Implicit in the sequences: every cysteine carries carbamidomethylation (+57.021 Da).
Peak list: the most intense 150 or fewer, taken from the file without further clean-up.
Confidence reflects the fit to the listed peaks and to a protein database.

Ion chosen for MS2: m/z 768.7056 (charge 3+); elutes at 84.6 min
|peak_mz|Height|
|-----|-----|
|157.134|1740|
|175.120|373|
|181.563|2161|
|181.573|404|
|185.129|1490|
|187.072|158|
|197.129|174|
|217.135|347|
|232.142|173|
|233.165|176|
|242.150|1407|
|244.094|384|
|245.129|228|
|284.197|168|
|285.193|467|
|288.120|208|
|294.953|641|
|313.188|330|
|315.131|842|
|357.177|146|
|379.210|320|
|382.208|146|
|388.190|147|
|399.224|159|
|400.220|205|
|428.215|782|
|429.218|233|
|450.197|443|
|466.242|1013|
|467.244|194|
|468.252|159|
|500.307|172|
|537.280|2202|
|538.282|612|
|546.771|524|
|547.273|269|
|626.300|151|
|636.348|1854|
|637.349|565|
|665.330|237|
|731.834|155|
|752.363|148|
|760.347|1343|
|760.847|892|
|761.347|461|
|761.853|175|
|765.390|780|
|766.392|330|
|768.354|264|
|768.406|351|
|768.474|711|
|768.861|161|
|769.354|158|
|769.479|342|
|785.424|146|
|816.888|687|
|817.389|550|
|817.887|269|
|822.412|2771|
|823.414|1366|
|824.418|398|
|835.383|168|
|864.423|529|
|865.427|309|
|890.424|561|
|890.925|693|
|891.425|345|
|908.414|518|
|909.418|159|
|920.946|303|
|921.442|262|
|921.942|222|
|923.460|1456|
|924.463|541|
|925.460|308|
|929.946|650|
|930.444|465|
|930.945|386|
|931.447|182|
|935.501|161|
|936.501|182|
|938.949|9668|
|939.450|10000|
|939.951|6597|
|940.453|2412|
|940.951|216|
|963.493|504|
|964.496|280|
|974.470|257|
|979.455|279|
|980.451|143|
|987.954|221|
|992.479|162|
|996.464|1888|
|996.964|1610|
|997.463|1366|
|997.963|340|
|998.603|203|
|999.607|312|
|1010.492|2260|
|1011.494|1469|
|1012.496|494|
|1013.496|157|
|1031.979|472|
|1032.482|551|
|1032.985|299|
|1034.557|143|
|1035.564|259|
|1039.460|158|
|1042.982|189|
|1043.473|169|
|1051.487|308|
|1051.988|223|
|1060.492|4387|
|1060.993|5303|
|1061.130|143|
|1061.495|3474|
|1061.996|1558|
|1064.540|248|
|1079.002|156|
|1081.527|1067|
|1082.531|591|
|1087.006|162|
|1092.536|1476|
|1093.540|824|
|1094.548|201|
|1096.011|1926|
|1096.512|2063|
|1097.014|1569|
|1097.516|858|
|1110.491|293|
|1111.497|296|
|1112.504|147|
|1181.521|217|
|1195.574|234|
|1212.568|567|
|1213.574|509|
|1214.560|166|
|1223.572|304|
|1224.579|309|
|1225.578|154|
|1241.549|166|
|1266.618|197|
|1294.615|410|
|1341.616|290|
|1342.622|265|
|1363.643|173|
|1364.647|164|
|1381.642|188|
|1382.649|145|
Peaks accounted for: -
Top candidate: no confident match
Observed mass: 2303.095 Da

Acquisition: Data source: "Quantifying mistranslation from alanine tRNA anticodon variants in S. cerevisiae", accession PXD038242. The sample was sourced from Saccharomyces cerevisiae. Protease: trypsin. Fragmentation by HCD; spectra measured on Orbitrap Eclipse.